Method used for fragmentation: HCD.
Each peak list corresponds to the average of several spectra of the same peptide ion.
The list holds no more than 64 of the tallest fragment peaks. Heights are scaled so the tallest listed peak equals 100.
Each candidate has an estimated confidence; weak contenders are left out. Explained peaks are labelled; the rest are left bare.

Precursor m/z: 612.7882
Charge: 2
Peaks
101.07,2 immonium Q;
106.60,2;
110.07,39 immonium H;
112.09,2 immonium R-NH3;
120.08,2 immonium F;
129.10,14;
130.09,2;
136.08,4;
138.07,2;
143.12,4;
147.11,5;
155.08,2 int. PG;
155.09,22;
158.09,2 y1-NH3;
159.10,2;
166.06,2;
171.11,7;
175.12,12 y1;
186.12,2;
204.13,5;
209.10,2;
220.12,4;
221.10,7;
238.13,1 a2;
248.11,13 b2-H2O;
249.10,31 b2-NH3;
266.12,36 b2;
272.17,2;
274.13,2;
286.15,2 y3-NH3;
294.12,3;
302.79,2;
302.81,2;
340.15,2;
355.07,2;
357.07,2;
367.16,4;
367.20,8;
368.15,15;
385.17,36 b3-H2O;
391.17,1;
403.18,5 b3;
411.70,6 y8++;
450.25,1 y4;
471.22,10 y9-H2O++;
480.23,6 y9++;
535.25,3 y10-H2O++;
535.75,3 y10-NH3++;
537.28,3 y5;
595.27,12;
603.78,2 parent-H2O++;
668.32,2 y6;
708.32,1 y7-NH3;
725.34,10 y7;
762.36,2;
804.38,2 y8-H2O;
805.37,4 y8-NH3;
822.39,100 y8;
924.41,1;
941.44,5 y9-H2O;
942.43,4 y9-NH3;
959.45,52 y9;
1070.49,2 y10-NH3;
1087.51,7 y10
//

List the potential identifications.
HQHPGMSFGAR [confident]

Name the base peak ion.
The ion y8 gives the peak at m/z 822.39; it corresponds to the last 8 residues (PGMSFGAR), charge 1+.

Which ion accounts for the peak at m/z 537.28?
m/z 537.28, ion y5, the last 5 residues (SFGAR), charge 1+.